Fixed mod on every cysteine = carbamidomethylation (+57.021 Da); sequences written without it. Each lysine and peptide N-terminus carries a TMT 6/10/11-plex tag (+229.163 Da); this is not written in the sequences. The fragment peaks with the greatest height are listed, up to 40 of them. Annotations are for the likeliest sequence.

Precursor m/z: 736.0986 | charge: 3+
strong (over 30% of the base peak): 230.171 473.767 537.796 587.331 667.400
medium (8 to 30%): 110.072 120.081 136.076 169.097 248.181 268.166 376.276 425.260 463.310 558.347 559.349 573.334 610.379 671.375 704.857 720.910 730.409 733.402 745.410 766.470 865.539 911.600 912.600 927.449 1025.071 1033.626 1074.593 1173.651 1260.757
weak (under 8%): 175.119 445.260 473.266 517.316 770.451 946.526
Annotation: [(376.276, "y1"), (463.310, "y2"), (610.379, "y3"), (667.400, "y4"), (766.470, "y5"), (865.539, "y6"), (1033.626, "y8"), (517.316, "y8++"), (1260.757, "y10"), (946.526, "b4"), (473.767, "b4++"), (1074.593, "b5"), (537.796, "b5++"), (1173.651, "b6"), (587.331, "b6++"), (671.375, "b8++"), (720.910, "b9++"), (770.451, "b10++"), (169.097, "int. PA"), (268.166, "int. VPA"), (120.081, "imm F"), (230.171, "cleaved tag")]
Possible sequences: {"KDEN(deam)QVPAVVGFSK": "confident"}
Molecular formula: C91[13C]12H167N20[15N]3O29
Monoisotopic mass: 2205.2614 Da
Precursor error: +5.7 ppm
Explained intensity: 66%
Backbone bonds with an ion: 9 of 13
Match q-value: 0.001
Observed mass: 2205.274 Da
Order not fixed by the main ion series: K1-N4, P7-A8

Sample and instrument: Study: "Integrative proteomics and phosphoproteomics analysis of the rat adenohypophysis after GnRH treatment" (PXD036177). The biological source of the sample is Rattus norvegicus. Experimental condition: material: adenohypophysis; multiplexed conditions: negative control and GnRH (gonadorelin) treated. For digestion, trypsin was used. Tandem mass spectra were obtained on Q Exactive HF by means of HCD fragmentation.